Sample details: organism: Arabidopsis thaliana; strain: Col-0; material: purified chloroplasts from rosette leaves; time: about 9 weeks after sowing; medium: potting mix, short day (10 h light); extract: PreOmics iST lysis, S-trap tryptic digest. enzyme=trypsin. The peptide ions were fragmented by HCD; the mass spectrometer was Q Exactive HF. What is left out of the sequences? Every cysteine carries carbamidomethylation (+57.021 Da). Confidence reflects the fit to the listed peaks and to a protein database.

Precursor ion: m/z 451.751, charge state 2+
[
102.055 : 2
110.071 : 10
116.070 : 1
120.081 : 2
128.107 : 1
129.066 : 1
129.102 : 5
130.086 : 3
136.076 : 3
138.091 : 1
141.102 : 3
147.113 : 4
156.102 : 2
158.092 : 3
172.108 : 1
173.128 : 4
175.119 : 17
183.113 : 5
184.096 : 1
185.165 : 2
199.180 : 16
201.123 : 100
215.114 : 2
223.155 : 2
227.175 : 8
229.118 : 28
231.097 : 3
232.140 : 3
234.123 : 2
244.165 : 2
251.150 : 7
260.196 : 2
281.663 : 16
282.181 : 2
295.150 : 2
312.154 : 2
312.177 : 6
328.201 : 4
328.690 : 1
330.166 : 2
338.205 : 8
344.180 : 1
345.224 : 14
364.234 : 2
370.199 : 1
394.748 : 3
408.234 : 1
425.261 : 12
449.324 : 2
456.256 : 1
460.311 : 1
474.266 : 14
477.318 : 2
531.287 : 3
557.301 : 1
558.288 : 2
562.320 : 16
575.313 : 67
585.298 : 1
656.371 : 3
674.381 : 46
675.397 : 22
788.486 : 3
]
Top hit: DLVTELGR
ID confidence: 99%
Could also be: none found
Backbone bonds with an ion: 6 of 7
Measured neutral mass: 901.487 Da
Order not fixed by the main ion series: D1-L2
Ion assignments:
175.12	y1
232.14	y2
345.22	y3
474.27	y4
575.31	y5
674.38	y6
229.12	b2
158.09	y1-NH3
215.11	y2-NH3
328.20	y3-NH3
456.26	y4-H2O
557.30	y5-H2O
558.29	y5-NH3
656.37	y6-H2O
328.69	y6-H2O++
201.12	a2
231.10	int TE
312.15	int VTE-H2O
330.17	int VTE
344.18	int TEL
102.06	E immonium